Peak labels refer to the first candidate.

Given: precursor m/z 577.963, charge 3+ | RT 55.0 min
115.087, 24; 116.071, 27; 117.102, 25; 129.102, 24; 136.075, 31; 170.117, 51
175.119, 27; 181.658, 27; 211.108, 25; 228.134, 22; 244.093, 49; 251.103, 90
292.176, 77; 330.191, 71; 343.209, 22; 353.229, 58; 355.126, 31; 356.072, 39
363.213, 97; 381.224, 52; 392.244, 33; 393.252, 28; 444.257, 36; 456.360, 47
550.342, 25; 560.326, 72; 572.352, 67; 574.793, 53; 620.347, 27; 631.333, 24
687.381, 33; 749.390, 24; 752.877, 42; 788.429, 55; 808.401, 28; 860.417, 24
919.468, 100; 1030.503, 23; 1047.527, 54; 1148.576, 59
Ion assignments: 175.12 = y1, 343.21 = y3, 444.26 = y4, 572.35 = y5, 687.38 = y6, 788.43 = y7, 919.47 = y8, 1047.53 = y9, 1148.58 = y10, 574.79 = y10++, 631.33 = y11++, 752.88 = y14++, 228.13 = b2, 1030.50 = y9-NH3, 211.11 = b2-NH3, 244.09 = int(GAD)
Call: VQGADLTQMTDKTAPR
Certainty: 99%
Runners-up: none close
Order taken from the database: V1-Q2, G3-D5, A14-P15

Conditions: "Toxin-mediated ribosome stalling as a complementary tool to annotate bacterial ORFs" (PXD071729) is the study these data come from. Material from Mycobacterium tuberculosis H37Rv was analysed. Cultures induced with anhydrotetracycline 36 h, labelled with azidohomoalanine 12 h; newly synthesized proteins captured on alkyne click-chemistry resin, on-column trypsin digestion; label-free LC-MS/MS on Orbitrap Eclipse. Protease: trypsin. MS/MS acquired on Orbitrap Eclipse.